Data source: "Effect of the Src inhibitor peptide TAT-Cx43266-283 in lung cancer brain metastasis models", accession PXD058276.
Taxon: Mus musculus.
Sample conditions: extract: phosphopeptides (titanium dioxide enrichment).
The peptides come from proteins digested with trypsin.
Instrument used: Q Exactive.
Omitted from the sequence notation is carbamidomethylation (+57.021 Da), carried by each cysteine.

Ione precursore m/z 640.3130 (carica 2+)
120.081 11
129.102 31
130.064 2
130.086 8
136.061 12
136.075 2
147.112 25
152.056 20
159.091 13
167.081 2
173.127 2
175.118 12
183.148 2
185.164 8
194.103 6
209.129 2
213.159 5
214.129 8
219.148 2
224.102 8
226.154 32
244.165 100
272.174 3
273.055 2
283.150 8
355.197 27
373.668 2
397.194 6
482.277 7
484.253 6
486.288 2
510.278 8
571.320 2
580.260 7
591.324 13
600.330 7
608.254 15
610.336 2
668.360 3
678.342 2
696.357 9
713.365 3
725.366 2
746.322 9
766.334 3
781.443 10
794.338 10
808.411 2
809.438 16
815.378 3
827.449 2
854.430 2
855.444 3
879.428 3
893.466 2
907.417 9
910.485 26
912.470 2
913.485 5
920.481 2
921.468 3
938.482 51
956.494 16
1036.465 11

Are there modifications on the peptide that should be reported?
The answer is yes: phosphorylation on S3.

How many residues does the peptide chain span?
10 residues long.

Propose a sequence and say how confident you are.
1) RGS(+79.97)NIWLEPK, probability 99%

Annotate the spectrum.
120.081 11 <none>
129.102 31 <y1-H2O>
130.064 2 <none>
130.086 8 <y1-NH3>
136.061 12 <none>
136.075 2 <none>
147.112 25 <y1>
152.056 20 <none>
159.091 13 <immonium W>
167.081 2 <none>
173.127 2 <none>
175.118 12 <none>
183.148 2 <none>
185.164 8 <none>
194.103 6 <none>
209.129 2 <none>
213.159 5 <none>
214.129 8 <b2>
219.148 2 <none>
224.102 8 <none>
226.154 32 <y2-H2O>
244.165 100 <y2>
272.174 3 <none>
273.055 2 <none>
283.150 8 <b3-H3PO4>
355.197 27 <y3-H2O>
373.668 2 <none>
397.194 6 <b4-H3PO4>
482.277 7 <none>
484.253 6 <none>
486.288 2 <y4>
510.278 8 <b5-H3PO4>
571.320 2 <none>
580.260 7 <a5>
591.324 13 <precursor-H3PO4^2>
600.330 7 <none>
608.254 15 <b5>
610.336 2 <none>
668.360 3 <none>
678.342 2 <none>
696.357 9 <b6-H3PO4>
713.365 3 <none>
725.366 2 <none>
746.322 9 <none>
766.334 3 <a6>
781.443 10 <none>
794.338 10 <b6>
808.411 2 <none>
809.438 16 <b7-H3PO4>
815.378 3 <none>
827.449 2 <none>
854.430 2 <none>
855.444 3 <none>
879.428 3 <a7>
893.466 2 <none>
907.417 9 <b7>
910.485 26 <none>
912.470 2 <none>
913.485 5 <none>
920.481 2 <none>
921.468 3 <none>
938.482 51 <b8-H3PO4>
956.494 16 <none>
1036.465 11 <b8>

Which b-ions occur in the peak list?
b2, b5, b6, b7 and b8.

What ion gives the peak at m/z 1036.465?
The m/z 1036.465 peak is b8, meaning the first 8 residues (RGSNIWLE), charge 1+.

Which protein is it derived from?
Rab11 family-interacting protein 5 (Rab11fip5, Q6ZQ33), residues 726 to 735.